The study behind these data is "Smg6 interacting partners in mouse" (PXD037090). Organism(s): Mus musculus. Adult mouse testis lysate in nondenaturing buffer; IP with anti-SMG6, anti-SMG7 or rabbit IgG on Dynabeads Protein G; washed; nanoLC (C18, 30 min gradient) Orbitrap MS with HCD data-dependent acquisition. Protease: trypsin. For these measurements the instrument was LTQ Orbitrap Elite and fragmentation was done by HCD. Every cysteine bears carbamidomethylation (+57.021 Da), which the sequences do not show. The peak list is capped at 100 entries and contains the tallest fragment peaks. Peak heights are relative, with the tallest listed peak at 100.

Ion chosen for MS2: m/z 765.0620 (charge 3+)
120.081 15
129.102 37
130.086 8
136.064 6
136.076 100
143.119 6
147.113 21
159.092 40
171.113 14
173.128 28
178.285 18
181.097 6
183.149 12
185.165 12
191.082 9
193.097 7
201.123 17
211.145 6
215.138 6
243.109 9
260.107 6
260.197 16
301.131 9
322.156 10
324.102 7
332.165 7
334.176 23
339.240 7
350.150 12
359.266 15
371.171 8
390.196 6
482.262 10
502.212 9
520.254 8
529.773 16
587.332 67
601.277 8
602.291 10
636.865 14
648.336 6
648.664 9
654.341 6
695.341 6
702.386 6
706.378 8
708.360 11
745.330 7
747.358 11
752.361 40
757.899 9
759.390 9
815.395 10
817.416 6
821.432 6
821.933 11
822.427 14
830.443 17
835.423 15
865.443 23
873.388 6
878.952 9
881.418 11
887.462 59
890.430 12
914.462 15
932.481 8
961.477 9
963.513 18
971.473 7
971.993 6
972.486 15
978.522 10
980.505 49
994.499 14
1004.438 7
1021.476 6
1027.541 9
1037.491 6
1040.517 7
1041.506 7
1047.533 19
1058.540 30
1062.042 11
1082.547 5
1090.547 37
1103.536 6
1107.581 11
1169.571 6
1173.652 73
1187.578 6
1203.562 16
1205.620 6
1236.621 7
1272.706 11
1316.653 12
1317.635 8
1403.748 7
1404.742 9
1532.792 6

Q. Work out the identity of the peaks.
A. y1-18 129.102; y1-17 130.086; imm Y 136.076; a2 143.119; y1 147.113; imm W 159.092; b2 171.113; int PI-28 183.149; int PI 211.145; int NQ 243.109; int QM 260.107; y2 260.197; int WN 301.131; int YW-28 322.156; b3 334.176; int PIK 339.240; int YW 350.150; y3 359.266; y8^2 482.262; b4 520.254; y10^2 587.332; y11^2 636.865; y12^2 702.386; y6 706.378; y17^3 708.360; b6-17 745.330; y13-17^2 757.899; precursor-17^3 759.390; y7-18 817.416; y14-18^2 821.432; y14-17^2 821.933; y14^2 830.443; y7 835.423; b7-17 873.388; y15-17^2 878.952; y15^2 887.462; y8 963.513; y16-17^2 971.993; y16^2 980.505; b8-17 1004.438; y17^2 1062.042; y18^2 1090.547; y10 1173.652; y12 1403.748; y12 isotope 1404.742

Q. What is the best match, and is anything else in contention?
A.
1) LGYWNQQMVPIKEMTDVLK - near certain